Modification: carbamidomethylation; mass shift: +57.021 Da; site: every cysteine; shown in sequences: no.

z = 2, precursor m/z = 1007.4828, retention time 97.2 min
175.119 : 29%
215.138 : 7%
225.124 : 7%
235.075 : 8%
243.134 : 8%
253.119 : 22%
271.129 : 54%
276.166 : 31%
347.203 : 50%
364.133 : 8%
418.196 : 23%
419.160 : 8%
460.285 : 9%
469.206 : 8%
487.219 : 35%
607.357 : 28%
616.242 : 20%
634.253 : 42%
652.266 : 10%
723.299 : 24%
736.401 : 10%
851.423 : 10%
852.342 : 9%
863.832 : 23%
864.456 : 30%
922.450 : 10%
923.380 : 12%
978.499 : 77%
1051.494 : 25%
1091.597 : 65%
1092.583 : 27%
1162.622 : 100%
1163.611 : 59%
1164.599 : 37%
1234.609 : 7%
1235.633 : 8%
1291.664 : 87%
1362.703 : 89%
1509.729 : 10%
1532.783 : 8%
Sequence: [+42.0106]-LDFSM[+15.9949]AEALNQEFLATR (probable, 85%)
PTMs: acetylation on the N-terminus and oxidation on M5 | Monoisotopic mass: 2012.9513 Da | Precursor mass error: -0.1 ppm | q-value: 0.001 | Observed mass: 2012.951 Da | Order not shown by the fragments: L1-D2
Matched peaks: 175.12 y1; 276.17 y2; 347.20 y3; 460.29 y4; 607.36 y5; 736.40 y6; 864.46 y7; 978.50 y8; 1091.60 y9; 1162.62 y10; 1291.66 y11; 1362.70 y12; 1509.73 y13; 271.13 b2; 418.20 b3; 652.27 b5; 723.30 b6; 852.34 b7; 923.38 b8; 253.12 b2-H2O; 487.22 b4-H2O; 634.25 b5-H2O; 243.13 a2; 235.08 internal-SM[+15.9949]; 419.16 internal-M[+15.9949]AEA

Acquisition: Species listed for the study: Homo sapiens and Mus musculus. Conditions of this sample: strain: hiPSC-derived induced neurons; material: induced neurons; time: 3 weeks; extract: postsynaptic density fraction. Proteolysis: trypsin. Tandem mass spectra were obtained on Q Exactive by means of HCD fragmentation.